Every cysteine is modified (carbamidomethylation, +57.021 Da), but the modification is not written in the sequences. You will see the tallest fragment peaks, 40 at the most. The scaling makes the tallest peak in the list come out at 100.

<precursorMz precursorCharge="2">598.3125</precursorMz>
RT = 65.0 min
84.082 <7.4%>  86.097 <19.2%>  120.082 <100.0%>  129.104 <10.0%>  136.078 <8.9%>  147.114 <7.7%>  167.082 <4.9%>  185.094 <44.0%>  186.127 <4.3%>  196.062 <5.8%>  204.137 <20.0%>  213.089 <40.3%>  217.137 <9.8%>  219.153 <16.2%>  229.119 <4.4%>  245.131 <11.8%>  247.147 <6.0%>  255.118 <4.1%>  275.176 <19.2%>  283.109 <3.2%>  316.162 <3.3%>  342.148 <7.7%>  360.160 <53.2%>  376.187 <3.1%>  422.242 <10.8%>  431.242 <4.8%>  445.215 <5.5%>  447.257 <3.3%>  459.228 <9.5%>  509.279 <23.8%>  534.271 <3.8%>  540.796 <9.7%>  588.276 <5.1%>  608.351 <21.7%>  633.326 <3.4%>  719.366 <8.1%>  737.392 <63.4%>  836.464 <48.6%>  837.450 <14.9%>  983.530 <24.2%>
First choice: DPFVEVSFAGK [0.99]
Elemental formula: C56H82N12O17
Monoisotopic mass: 1194.5921 Da
Precursor mass error: +15.3 ppm
Intensity explained: 86%
Cleavages seen: 10 of 10
Identified fragments: 120.08 = immonium F, 737.39 = y7, 360.16 = b3, 836.46 = y8, 185.09 = a2, 213.09 = b2, 983.53 = y9, 509.28 = y5, 608.35 = y6, 204.14 = y2, 275.18 = y3, 219.15 = FV-CO internal, 245.13 = PF internal, 422.24 = y4, 129.10 = y1-H2O, 217.14 = PF-CO internal, 540.80 = y10^2, 459.23 = b4, 342.15 = b3-H2O, 147.11 = y1, 84.08 = immonium K-NH3, 247.15 = FV internal, 588.28 = b5, 229.12 = VE internal, 186.13 = y2-H2O

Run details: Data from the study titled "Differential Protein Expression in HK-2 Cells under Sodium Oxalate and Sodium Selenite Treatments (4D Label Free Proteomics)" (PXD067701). Species sampled: Homo sapiens. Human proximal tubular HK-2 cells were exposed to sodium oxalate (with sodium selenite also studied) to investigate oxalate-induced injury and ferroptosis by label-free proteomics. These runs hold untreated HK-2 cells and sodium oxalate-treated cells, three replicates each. Experimental condition: strain: HK-2; material: cells; treatment: sodium oxalate. Proteolysis was carried out with trypsin. Fragment spectra were generated by HCD and measured on Q Exactive.